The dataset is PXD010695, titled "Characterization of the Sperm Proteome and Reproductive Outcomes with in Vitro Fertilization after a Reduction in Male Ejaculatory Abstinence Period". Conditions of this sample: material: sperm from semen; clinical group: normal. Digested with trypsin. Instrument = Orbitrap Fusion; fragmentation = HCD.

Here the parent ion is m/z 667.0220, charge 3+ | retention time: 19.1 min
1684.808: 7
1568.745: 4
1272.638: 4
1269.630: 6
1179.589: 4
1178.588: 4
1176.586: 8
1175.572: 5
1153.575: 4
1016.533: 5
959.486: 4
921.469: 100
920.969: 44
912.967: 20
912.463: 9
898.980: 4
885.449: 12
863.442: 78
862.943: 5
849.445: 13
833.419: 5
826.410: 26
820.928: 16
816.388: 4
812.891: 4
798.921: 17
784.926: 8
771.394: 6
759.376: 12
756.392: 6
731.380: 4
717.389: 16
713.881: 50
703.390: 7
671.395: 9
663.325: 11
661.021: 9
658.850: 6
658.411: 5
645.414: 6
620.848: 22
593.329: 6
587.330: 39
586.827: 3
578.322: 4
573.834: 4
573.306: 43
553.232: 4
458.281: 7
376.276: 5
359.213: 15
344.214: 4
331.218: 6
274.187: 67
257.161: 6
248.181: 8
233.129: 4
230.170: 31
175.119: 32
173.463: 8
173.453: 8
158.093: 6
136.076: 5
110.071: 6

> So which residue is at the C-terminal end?
Arginine, written R.

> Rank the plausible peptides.
(+229.16)-EVDGEGK(+229.16)PYYEVR
ID confidence: firm, 99%

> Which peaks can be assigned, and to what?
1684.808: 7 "n/a"
1568.745: 4 "n/a"
1272.638: 4 "n/a"
1269.630: 6 "n/a"
1179.589: 4 "n/a"
1178.588: 4 "n/a"
1176.586: 8 "n/a"
1175.572: 5 "n/a"
1153.575: 4 "n/a"
1016.533: 5 "n/a"
959.486: 4 "n/a"
921.469: 100 "n/a"
920.969: 44 "n/a"
912.967: 20 "b12²⁺"
912.463: 9 "n/a"
898.980: 4 "n/a"
885.449: 12 "n/a"
863.442: 78 "b11²⁺"
862.943: 5 "n/a"
849.445: 13 "n/a"
833.419: 5 "n/a"
826.410: 26 "y6"
820.928: 16 "y12²⁺"
816.388: 4 "b6"
812.891: 4 "n/a"
798.921: 17 "b10²⁺"
784.926: 8 "n/a"
771.394: 6 "y11²⁺"
759.376: 12 "b5"
756.392: 6 "n/a"
731.380: 4 "a5"
717.389: 16 "b9²⁺"
713.881: 50 "y10²⁺"
703.390: 7 "n/a"
671.395: 9 "n/a"
663.325: 11 "n/a"
661.021: 9 "p-H2O³⁺"
658.850: 6 "n/a"
658.411: 5 "n/a"
645.414: 6 "n/a"
620.848: 22 "y8²⁺"
593.329: 6 "n/a"
587.330: 39 "b7²⁺"
586.827: 3 "n/a"
578.322: 4 "b7-H2O²⁺"
573.834: 4 "n/a"
573.306: 43 "b3"
553.232: 4 "PYYE internal"
458.281: 7 "b2"
376.276: 5 "n/a"
359.213: 15 "b1"
344.214: 4 "n/a"
331.218: 6 "a1"
274.187: 67 "y2"
257.161: 6 "y2-NH3"
248.181: 8 "n/a"
233.129: 4 "n/a"
230.170: 31 "tag ion"
175.119: 32 "y1"
173.463: 8 "n/a"
173.453: 8 "n/a"
158.093: 6 "y1-NH3"
136.076: 5 "imm Y"
110.071: 6 "n/a"